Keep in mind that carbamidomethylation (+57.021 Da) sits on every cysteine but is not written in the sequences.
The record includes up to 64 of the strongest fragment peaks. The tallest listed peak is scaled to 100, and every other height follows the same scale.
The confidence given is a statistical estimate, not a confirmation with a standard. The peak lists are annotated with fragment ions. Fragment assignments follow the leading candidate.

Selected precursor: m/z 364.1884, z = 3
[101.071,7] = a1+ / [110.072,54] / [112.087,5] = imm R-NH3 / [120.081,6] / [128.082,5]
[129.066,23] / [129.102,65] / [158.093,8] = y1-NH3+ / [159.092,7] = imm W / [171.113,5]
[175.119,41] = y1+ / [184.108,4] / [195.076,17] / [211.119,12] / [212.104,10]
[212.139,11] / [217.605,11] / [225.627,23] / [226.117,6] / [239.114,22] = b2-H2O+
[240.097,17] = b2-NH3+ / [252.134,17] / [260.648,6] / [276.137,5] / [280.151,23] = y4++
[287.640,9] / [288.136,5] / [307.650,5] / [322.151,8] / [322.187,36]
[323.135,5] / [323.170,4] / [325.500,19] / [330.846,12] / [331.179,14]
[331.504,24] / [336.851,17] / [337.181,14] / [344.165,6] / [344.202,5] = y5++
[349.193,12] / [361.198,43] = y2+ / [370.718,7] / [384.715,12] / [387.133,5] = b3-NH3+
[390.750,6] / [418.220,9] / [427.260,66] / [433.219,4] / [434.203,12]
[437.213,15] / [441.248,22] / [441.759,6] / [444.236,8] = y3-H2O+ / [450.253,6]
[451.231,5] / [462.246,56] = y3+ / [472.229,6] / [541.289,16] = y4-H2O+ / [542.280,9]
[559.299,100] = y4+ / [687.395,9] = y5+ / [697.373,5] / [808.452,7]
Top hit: QQM(ox)KPTWR
Assignment confidence: 99%
Formula: C47H75N15O13S
Explained intensity: 36%
Source protein: Xaa-Arg dipeptidase (PM20D2, Q8IYS1)
Residues: 243-250
Organism: Homo sapiens
Measured neutral mass: 1089.543 Da

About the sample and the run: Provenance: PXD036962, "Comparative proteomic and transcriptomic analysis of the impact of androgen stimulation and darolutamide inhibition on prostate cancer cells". The sample originates from Homo sapiens. The sample: strain: VCaP; material: prostate cancer cell line. Enzyme: trypsin. Peptides were fragmented with HCD and the spectra were recorded on Q Exactive Plus.